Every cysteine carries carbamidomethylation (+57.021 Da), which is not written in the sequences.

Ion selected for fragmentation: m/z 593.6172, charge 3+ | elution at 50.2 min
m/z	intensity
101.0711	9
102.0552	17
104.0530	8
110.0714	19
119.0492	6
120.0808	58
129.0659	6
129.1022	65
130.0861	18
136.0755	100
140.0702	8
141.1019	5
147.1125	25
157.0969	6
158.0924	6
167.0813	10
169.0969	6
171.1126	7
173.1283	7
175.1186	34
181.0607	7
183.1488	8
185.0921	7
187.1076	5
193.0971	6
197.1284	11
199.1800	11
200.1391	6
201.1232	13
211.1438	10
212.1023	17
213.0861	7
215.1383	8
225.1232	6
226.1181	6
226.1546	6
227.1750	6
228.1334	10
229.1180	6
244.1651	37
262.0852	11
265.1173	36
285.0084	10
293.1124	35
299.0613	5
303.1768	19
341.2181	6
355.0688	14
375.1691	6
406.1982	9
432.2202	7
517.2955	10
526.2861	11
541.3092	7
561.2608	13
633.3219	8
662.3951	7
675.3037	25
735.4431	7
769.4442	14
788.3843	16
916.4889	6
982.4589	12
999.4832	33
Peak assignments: y1 +R at 175.1186 | y2 +Q at 303.1768 | y3 +E at 432.2202 | y4 +E at 561.2608 | y5 +N at 675.3037 | y6 +L at 788.3843 | y8 +PN at 999.4832 | b2 +YE at 293.1124 | b3 +I at 406.1982 | b5 +LN at 633.3219 | y1-NH3 at 158.0924 | y8-NH3 at 982.4589 | a2 at 265.1173 | int(ILN) at 341.2181 | int(LNM(+15.99)) at 375.1691 | immonium Q at 101.0711 | immonium E at 102.0552 | immonium M at 104.0530 | immonium Y at 136.0755
Peptide matches:
#1 YEILNM(+15.99)PNLNEEQR (confident)
Error: -0.4 ppm | Bonds covered: 10 of 13 | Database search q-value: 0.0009 | Protein: Immunoglobulin G-binding protein A (spa, P38507) | Specificity: one end was not made by the enzyme | Stretches of unproven order: Y1-E2, L4-N5, P7-N8

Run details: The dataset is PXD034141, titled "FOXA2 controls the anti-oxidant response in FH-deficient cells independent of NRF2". The sample is from Mus musculus. The sample: strain: Fh1-/- clone 1 cell line; material: cells; genotype: Fh1 knockout; time: 48 hours culture; extract: RIME immunoprecipitation, on-bead tryptic digest. Peptides were produced with trypsin as the protease. Measured on Q Exactive HF (HCD).